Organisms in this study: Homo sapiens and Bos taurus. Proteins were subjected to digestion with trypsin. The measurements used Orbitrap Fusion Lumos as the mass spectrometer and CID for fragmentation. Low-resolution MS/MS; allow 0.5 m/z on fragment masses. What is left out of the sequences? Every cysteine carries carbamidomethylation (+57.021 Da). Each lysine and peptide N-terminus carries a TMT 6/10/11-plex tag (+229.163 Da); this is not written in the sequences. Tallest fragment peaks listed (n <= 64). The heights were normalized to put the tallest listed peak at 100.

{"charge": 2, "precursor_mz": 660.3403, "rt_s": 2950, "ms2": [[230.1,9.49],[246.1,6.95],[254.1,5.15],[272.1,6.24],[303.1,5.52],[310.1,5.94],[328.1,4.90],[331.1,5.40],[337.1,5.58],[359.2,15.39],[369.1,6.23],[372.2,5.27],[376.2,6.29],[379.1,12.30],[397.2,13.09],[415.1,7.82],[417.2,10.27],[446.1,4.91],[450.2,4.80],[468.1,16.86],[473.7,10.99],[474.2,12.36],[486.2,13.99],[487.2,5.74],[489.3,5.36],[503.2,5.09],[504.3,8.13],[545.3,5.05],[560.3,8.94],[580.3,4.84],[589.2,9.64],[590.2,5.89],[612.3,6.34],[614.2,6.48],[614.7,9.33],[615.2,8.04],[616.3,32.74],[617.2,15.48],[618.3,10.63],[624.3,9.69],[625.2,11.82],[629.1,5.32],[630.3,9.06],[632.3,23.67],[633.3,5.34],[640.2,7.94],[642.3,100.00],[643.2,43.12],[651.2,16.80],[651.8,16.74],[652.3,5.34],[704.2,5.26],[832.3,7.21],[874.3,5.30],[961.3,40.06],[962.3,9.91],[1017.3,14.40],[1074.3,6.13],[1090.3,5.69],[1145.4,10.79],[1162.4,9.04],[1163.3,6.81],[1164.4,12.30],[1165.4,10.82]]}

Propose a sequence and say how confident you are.
ESGNSQELAR, 0.99

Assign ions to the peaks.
{"y(2)": 246.1, "a(1)": 331.1, "y(3) or b(1)": 359.2, "b(2)": 446.1, "b(3)": 503.2, "a(4)": 589.2, "y(5)": 616.3, "prec-H2O^2+": 651.2, "b(5)": 704.2, "b(6)": 832.3, "y(8)": 874.3, "y(9) or b(7)": 961.3, "b(8)": 1074.3, "b(9)": 1145.4}

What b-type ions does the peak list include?
b2, b3, b5, b6, b8 and b9.

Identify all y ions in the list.
y2, y5 and y8.